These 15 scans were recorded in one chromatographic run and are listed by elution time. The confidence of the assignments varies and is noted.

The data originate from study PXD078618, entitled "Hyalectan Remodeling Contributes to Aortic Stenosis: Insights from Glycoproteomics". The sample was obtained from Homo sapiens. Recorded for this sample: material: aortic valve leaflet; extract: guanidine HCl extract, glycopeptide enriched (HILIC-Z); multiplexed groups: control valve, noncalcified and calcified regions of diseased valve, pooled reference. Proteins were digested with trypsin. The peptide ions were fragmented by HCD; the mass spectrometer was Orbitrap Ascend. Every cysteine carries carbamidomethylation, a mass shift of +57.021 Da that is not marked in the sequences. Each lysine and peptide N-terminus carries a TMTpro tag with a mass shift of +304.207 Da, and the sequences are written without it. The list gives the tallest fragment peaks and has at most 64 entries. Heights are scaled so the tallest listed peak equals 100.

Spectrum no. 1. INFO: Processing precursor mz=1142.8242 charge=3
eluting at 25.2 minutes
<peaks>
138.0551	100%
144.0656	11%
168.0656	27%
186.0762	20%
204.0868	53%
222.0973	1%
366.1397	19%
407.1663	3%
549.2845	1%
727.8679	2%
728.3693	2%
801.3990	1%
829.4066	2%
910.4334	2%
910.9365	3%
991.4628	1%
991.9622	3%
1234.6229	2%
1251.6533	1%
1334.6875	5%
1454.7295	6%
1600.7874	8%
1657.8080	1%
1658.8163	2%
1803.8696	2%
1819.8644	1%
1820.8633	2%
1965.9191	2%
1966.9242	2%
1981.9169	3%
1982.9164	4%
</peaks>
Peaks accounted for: -
Candidate: not identified

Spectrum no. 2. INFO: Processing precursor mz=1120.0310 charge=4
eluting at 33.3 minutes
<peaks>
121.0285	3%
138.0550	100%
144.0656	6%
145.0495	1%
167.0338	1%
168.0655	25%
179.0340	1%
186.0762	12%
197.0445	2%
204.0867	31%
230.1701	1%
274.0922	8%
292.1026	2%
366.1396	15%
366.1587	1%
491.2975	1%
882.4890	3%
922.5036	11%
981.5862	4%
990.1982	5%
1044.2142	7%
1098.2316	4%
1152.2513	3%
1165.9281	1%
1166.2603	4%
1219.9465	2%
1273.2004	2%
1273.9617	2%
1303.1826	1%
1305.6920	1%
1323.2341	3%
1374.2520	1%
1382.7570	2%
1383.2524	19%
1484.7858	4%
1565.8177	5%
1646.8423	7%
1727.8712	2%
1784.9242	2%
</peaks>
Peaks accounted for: -
Candidate: no peptide assigned

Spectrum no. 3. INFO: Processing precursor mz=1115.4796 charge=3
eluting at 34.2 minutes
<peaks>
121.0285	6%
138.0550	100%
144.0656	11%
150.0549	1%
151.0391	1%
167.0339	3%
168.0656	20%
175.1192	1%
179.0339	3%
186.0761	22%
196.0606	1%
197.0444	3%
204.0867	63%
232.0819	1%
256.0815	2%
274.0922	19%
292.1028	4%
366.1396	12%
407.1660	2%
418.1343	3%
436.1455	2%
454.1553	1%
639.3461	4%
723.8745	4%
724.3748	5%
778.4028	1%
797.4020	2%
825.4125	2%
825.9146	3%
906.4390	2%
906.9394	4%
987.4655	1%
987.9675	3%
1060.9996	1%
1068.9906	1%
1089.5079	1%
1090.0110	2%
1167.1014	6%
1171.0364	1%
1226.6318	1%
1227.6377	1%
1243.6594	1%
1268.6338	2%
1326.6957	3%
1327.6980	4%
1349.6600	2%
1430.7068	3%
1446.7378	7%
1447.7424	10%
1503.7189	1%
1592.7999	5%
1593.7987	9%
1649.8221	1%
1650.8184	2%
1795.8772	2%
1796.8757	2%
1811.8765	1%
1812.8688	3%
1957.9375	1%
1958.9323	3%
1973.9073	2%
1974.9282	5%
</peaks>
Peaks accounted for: 175.1192 y1 +R, 639.3461 y5, 138.0550 ox HexNAc fragment, 144.0656 ox HexNAc fragment, 168.0656 ox HexNAc-2H2O, 186.0761 ox HexNAc-H2O, 204.0867 ox HexNAc, 274.0922 ox NeuAc-H2O, 292.1028 ox NeuAc, 366.1396 ox HexHexNAc, 723.8745 Y1^2, 825.4125 Y2^2, 906.4390 Y3^2, 987.4655 Y4^2, 1243.6594 Y0, 1446.7378 Y1, 1592.7999 Y1+Fuc, 1649.8221 Y2, 1795.8772 Y2+Fuc, 1811.8765 Y3, 1973.9073 Y4, 724.3748 Y1^2 iso1, 906.9394 Y3^2 iso1, 1447.7424 Y1 iso1, 1593.7987 Y1+Fuc iso1, 1650.8184 Y2 iso1, 1796.8757 Y2+Fuc iso1
Candidate: AN(HexNAc5Hex4Fuc1NeuAc1)DTSYIR (fairly confident, 90%)
Precursor error: +0.8 ppm; Taxon: Homo sapiens; Order not fixed by the main ion series: A1-D3, T4-I7

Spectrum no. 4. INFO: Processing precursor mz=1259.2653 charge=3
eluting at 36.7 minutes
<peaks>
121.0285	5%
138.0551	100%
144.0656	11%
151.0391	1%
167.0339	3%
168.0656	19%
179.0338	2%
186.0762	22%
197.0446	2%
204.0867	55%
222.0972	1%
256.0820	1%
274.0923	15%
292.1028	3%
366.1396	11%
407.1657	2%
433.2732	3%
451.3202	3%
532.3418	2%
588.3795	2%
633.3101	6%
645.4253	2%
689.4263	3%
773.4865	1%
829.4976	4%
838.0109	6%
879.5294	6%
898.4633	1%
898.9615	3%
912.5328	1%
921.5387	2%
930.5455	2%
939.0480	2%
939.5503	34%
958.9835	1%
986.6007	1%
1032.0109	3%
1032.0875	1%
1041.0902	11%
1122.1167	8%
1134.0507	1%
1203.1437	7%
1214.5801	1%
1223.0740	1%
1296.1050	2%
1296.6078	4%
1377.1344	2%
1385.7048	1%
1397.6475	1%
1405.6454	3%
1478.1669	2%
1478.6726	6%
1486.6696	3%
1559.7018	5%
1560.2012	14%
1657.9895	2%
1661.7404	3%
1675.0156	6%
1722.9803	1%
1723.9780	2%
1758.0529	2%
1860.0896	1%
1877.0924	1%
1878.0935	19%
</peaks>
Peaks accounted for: 451.3202 y1 +K, 588.3795 y2 +H, 689.4263 y3 +T, 433.2732 b1 +Q, 532.3418 b2 +V, 645.4253 b3 +I, 773.4865 b4 +Q, 986.6007 b6 +NV, 138.0551 ox HexNAc fragment, 144.0656 ox HexNAc fragment, 168.0656 ox HexNAc-2H2O, 186.0762 ox HexNAc-H2O, 204.0867 ox HexNAc, 274.0923 ox NeuAc-H2O, 292.1028 ox NeuAc, 366.1396 ox HexHexNAc, 838.0109 Y0^2, 939.5503 Y1^2, 1041.0902 Y2^2, 1122.1167 Y3^2, 1203.1437 Y4^2, 1675.0156 Y0, 1878.0935 Y1
Candidate: QVIQN(HexNAc5Hex4Fuc1NeuAc1)VTHK (fairly confident, 90%)
Precursor error: +1.4 ppm; Taxon: Homo sapiens; Order not fixed by the main ion series: N5-V6

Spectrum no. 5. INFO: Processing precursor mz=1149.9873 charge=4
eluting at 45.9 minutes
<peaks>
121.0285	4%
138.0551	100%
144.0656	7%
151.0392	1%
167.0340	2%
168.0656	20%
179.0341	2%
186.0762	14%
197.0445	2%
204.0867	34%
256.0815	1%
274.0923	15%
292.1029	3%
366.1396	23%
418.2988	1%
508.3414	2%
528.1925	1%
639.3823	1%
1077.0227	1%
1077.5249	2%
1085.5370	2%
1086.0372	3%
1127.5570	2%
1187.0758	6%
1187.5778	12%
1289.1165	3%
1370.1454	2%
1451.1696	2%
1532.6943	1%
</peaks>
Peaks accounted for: 508.3414 y2 +GK, 639.3823 y3 +M, 418.2988 b1 +I, 138.0551 ox HexNAc fragment, 144.0656 ox HexNAc fragment, 168.0656 ox HexNAc-2H2O, 186.0762 ox HexNAc-H2O, 204.0867 ox HexNAc, 366.1396 ox HexHexNAc, 528.1925 ox Hex2HexNAc, 1085.5370 Y0^2, 1187.0758 Y1^2, 1086.0372 Y0^2 iso1, 1187.5778 Y1^2 iso1
Candidate: ISEENETTCYMGK plus an N-glycan near 2426 Da; its composition is open, taking the precursor as the M+1 isotope peak (fairly confident, 90%)

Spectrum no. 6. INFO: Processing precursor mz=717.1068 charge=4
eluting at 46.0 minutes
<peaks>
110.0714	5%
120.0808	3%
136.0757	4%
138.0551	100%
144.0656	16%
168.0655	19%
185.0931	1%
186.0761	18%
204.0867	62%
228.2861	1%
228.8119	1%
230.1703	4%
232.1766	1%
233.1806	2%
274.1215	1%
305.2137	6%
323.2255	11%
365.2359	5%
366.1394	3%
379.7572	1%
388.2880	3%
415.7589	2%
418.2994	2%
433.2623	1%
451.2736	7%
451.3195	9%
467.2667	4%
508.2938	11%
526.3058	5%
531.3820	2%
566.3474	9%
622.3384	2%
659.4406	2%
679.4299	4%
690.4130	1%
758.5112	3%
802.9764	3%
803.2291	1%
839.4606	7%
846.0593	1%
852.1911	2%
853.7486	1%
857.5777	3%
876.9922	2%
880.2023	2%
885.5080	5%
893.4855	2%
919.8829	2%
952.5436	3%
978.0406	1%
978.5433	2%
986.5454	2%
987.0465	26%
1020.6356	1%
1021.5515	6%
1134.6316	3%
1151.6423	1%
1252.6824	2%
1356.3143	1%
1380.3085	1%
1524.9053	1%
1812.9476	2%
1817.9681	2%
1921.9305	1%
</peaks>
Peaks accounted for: 451.3195 y1 +K, 566.3474 y2 +D, 679.4299 y3 +I, 839.4606 y4 +C, 952.5436 y5 +I, 1151.6423 y7 +AQ, 1252.6824 y8 +T, 690.4130 b4, 138.0551 ox HexNAc fragment, 144.0656 ox HexNAc fragment, 168.0655 ox HexNAc-2H2O, 186.0761 ox HexNAc-H2O, 204.0867 ox HexNAc, 366.1394 ox HexHexNAc, 885.5080 Y0^2, 987.0465 Y1^2, 274.1215 int IC, 305.2137 whole tag
Candidate: N(HexNAc3Hex3)VTAQICIDK (fairly confident, 90%)
Precursor error: +0.4 ppm; Taxon: Homo sapiens; Order not fixed by the main ion series: N1-V2

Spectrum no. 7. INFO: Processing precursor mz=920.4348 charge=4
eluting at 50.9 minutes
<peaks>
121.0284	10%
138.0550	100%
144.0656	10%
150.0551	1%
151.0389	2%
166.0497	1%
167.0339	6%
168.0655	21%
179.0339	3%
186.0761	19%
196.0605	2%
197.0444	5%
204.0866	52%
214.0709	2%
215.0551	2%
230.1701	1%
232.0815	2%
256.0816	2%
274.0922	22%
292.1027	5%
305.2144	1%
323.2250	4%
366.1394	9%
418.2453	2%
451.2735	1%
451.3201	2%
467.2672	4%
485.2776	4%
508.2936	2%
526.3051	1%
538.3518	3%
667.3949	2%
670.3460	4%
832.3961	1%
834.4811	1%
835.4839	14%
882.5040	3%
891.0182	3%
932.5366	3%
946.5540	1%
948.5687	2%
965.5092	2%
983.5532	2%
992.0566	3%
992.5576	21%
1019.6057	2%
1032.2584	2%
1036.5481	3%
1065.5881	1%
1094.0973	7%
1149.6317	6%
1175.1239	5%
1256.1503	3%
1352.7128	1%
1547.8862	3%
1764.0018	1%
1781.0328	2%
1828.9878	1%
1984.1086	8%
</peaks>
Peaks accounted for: 451.3201 y1 +K, 538.3518 y2 +S, 667.3949 y3 +E, 835.4839 y5 +PA, 418.2453 y5^2, 948.5687 y6 +L, 1019.6057 y7 +A, 946.5540 b6, 138.0550 ox HexNAc fragment, 144.0656 ox HexNAc fragment, 168.0655 ox HexNAc-2H2O, 186.0761 ox HexNAc-H2O, 204.0866 ox HexNAc, 274.0922 ox NeuAc-H2O, 292.1027 ox NeuAc, 366.1394 ox HexHexNAc, 891.0182 Y0^2, 992.5576 Y1^2, 1065.5881 Y1+Fuc^2, 1094.0973 Y2^2, 1175.1239 Y3^2, 1256.1503 Y4^2, 1781.0328 Y0, 1984.1086 Y1, 305.2144 whole tag
Candidate: N(HexNAc4Hex4Fuc1NeuAc1)ETLALPAESK (fairly confident, 90%)
Precursor error: +1.4 ppm; Taxon: Homo sapiens; Order not fixed by the main ion series: N1-L4, P7-A8

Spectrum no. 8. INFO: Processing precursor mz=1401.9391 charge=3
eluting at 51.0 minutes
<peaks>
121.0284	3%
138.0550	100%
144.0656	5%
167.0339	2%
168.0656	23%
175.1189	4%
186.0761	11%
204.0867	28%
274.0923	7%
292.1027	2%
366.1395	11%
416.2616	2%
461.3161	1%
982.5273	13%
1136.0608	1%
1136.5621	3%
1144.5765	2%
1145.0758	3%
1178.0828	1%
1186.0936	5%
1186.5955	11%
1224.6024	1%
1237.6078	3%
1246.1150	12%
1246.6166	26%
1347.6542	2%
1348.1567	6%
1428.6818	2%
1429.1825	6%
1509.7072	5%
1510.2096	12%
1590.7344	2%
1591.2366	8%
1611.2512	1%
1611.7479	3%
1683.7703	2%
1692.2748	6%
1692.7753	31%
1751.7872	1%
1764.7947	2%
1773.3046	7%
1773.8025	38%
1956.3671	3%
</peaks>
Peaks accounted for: 175.1189 y1 +R, 416.2616 y3 +QI, 461.3161 b1 +R, 982.5273 b6, 138.0550 ox HexNAc fragment, 144.0656 ox HexNAc fragment, 168.0656 ox HexNAc-2H2O, 186.0761 ox HexNAc-H2O, 204.0867 ox HexNAc, 274.0923 ox NeuAc-H2O, 292.1027 ox NeuAc, 366.1395 ox HexHexNAc, 1144.5765 Y0^2, 1246.1150 Y1^2, 1347.6542 Y2^2, 1428.6818 Y3^2, 1509.7072 Y4^2, 1590.7344 Y5^2, 1145.0758 Y0^2 iso1, 1246.6166 Y1^2 iso1, 1348.1567 Y2^2 iso1, 1429.1825 Y3^2 iso1, 1510.2096 Y4^2 iso1, 1591.2366 Y5^2 iso1
Candidate: RGTFTDCALAN(HexNAc4Hex5NeuAc1)MTEQIR as its M+2 isotope (fairly confident, 90%)
Taxon: Homo sapiens; Order not fixed by the main ion series: G2-D6, C7-E14, Q15-I16

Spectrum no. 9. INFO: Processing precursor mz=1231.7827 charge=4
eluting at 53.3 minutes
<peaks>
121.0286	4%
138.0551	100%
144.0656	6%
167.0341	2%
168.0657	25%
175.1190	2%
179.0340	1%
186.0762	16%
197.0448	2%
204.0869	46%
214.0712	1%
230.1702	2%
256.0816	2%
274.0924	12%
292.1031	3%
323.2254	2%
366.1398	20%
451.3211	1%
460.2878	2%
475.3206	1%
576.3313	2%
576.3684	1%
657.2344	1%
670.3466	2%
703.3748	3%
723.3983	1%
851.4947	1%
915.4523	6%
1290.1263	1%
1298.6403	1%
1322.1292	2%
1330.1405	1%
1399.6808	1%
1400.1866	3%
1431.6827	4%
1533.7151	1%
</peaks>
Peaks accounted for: 175.1190 y1 +R, 460.2878 y4 +TAI, 703.3748 y6 +QD, 915.4523 y8 +PD, 475.3206 b2 +GL, 576.3684 b3 +T, 851.4947 b5 +FQ, 138.0551 ox HexNAc fragment, 144.0656 ox HexNAc fragment, 168.0657 ox HexNAc-2H2O, 186.0762 ox HexNAc-H2O, 204.0869 ox HexNAc, 366.1398 ox HexHexNAc, 1330.1405 Y0^2, 1431.6827 Y1^2
Candidate: GLTFQQNASSM(ox)CVPDQDTAIR, glycosylated (about 2264 Da of glycan, composition uncertain), taking the precursor as the M+1 isotope peak (fairly confident, 90%)

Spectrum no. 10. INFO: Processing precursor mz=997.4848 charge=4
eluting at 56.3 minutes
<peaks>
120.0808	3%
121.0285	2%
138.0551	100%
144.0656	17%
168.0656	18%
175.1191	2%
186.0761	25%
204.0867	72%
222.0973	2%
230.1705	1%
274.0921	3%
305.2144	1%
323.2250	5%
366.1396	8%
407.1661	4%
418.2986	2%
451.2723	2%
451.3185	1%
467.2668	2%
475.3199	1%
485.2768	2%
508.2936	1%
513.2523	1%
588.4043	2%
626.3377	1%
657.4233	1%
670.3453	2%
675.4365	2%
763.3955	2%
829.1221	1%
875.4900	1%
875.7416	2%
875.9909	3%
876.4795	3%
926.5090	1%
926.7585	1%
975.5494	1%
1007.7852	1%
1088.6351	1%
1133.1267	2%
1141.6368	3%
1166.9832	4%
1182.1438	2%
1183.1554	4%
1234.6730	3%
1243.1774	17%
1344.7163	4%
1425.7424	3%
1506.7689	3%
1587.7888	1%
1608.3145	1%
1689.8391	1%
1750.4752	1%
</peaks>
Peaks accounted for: 175.1191 y1 +R, 513.2523 y4 +SHN, 626.3377 y5 +L, 763.3955 y6 +H, 876.4795 y7 +L, 975.5494 y8 +V, 1088.6351 y9 +L, 138.0551 ox HexNAc fragment, 144.0656 ox HexNAc fragment, 168.0656 ox HexNAc-2H2O, 186.0761 ox HexNAc-H2O, 204.0867 ox HexNAc, 366.1396 ox HexHexNAc, 829.1221 Y1^3, 1141.6368 Y0^2, 1243.1774 Y1^2, 1344.7163 Y2^2, 1425.7424 Y3^2, 1506.7689 Y4^2, 1587.7888 Y5^2, 120.0808 immonium F, 305.2144 whole tag
Candidate: NSFN(HexNAc6Hex3)ISNLLVLHLSHNR (fairly confident, 90%)
Precursor error: +3.5 ppm; Taxon: Homo sapiens; Order not fixed by the main ion series: N1-L8, S14-N16

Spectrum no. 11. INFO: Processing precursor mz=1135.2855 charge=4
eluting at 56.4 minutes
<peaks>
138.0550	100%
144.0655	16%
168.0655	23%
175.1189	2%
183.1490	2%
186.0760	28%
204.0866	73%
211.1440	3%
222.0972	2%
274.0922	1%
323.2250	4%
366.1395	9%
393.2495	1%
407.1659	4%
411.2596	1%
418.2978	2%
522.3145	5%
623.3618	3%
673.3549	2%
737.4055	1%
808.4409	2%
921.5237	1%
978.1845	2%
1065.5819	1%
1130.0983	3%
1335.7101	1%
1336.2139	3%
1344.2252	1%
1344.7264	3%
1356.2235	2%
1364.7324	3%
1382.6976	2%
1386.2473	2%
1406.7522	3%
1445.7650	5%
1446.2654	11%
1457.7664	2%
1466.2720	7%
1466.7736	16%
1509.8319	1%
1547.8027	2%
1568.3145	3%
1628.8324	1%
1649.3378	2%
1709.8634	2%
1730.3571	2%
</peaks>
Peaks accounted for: 175.1189 y1 +R, 522.3145 y4 +PHL, 623.3618 y5 +T, 737.4055 y6 +N, 808.4409 y7 +A, 921.5237 y8 +L, 1065.5819 y10 +GS, 418.2978 b1 +L, 138.0550 ox HexNAc fragment, 144.0655 ox HexNAc fragment, 168.0655 ox HexNAc-2H2O, 186.0760 ox HexNAc-H2O, 204.0866 ox HexNAc, 366.1395 ox HexHexNAc, 1344.2252 Y0^2, 1445.7650 Y1^2, 1344.7264 Y0^2 iso1, 1446.2654 Y1^2 iso1
Candidate: LGLSFNSISAVDNGSLANTPHLR, glycosylated (about 1851 Da of glycan, composition uncertain) (fairly confident, 90%)

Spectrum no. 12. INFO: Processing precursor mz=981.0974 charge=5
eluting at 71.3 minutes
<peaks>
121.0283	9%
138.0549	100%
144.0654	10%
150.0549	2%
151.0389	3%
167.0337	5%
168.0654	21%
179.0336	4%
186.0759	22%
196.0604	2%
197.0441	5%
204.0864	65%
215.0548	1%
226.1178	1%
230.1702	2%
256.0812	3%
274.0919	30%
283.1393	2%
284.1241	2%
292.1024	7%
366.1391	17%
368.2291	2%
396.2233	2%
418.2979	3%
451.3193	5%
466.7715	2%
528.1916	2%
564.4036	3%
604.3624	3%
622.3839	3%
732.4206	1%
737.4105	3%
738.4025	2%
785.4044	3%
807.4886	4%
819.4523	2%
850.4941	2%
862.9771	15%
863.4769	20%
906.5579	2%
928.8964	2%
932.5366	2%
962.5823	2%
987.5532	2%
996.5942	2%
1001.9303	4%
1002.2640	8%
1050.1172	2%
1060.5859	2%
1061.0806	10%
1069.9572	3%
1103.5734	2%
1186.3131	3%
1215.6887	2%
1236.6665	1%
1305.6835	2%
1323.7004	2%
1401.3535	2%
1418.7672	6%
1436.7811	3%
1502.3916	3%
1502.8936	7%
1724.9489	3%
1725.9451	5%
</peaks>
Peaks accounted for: -
Candidate: unassigned

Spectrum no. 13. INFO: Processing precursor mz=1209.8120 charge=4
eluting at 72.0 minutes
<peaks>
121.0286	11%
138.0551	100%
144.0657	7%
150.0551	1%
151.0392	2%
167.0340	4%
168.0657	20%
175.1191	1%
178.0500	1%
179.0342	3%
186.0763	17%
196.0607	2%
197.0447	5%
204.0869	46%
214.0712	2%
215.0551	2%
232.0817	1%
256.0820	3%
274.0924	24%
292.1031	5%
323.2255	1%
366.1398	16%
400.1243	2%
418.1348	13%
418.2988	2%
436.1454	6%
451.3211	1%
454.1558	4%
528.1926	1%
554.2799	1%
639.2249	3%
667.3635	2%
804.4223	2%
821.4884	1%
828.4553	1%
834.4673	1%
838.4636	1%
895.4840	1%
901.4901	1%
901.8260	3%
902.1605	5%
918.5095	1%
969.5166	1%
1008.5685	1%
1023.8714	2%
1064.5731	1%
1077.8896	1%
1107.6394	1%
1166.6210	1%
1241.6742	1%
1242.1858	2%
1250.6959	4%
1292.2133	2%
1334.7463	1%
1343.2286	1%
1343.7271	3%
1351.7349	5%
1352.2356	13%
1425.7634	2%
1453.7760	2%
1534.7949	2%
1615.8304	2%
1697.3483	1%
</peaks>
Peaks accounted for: -
Candidate: no confident match

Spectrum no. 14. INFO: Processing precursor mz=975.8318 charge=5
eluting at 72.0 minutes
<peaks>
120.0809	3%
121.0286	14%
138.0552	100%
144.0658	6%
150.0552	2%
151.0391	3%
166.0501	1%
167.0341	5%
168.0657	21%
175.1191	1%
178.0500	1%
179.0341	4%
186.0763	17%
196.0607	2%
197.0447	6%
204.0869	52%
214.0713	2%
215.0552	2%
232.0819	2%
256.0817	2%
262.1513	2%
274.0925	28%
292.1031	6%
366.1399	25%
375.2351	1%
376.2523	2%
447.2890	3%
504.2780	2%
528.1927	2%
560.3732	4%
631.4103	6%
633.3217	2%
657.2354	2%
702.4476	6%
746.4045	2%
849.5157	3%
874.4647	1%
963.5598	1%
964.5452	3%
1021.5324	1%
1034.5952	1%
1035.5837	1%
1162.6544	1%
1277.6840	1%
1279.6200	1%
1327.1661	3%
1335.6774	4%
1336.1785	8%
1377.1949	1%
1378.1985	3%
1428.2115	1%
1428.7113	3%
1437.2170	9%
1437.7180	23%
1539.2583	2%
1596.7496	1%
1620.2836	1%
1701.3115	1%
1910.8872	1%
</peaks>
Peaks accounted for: -
Candidate: none found

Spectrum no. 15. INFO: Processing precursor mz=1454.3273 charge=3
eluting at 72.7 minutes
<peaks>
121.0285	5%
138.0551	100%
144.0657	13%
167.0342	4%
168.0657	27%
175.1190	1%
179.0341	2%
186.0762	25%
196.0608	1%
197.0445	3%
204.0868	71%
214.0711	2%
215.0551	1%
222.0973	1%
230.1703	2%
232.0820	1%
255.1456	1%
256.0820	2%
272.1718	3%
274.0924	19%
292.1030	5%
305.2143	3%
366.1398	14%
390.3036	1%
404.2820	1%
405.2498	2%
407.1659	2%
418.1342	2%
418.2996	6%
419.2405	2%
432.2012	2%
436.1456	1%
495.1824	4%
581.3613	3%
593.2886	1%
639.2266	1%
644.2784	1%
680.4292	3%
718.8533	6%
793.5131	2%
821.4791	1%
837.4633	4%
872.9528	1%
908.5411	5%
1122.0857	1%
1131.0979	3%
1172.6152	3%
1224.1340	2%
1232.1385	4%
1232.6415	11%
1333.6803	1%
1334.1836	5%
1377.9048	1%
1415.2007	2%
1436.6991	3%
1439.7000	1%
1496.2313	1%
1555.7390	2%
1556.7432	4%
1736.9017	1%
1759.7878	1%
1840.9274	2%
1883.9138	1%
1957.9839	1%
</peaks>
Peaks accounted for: 175.1190 y1 +R, 272.1718 y2 +P, 419.2405 y3 +F, 837.4633 y7, 418.2996 b1 +I, 581.3613 b2 +Y, 680.4292 b3 +V, 793.5131 b4 +L, 908.5411 b5 +D, 255.1456 y2-NH3, 390.3036 a1, 138.0551 ox HexNAc fragment, 144.0657 ox HexNAc fragment, 168.0657 ox HexNAc-2H2O, 186.0762 ox HexNAc-H2O, 204.0868 ox HexNAc, 274.0924 ox NeuAc-H2O, 292.1030 ox NeuAc, 366.1398 ox HexHexNAc, 1232.1385 Y1^2, 1333.6803 Y2^2, 305.2143 whole tag
Candidate: IYVLDGTQNDTAFVFPR, glycosylated (about 2101 Da of glycan, composition uncertain) (fairly confident, 90%)